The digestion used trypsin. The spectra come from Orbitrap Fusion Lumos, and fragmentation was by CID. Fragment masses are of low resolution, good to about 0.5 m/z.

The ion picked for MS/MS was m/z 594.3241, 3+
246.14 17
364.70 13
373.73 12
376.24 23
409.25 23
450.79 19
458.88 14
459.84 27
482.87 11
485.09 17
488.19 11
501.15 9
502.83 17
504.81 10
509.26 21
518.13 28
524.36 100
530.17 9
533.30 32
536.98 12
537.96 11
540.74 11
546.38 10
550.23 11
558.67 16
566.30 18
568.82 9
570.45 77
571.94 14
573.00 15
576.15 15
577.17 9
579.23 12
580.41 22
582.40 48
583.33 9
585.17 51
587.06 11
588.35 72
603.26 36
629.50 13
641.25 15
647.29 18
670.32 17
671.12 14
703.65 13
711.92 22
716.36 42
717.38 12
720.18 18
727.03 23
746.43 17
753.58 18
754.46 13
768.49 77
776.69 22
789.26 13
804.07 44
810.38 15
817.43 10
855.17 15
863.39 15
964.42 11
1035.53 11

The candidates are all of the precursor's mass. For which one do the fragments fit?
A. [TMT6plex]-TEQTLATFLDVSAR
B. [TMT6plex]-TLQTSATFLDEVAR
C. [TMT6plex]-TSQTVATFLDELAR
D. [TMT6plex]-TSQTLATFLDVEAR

Option: C; peptide: [TMT6plex]-TSQTVATFLDELAR. Count of matched b and y ions: 4 for A, 2 for B, 13 for C and 3 for D.

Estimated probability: 99%
Peak assignments:
  524.36 b8-H2O^2
  768.49 b12^2
  588.35 precursor-H2O^3
  804.07 b13^2
  716.36 y6
  603.26 y5
  533.30 b8^2
  459.84 b7^2
  711.92 b11^2
  647.29 b4 or b10^2
  746.43 b5
  246.14 y2
  863.39 y7
  717.38 y6 M+1
  1035.53 y9
  482.87 y8^2
  964.42 y8
  488.19 y4
  546.38 b3
  817.43 b6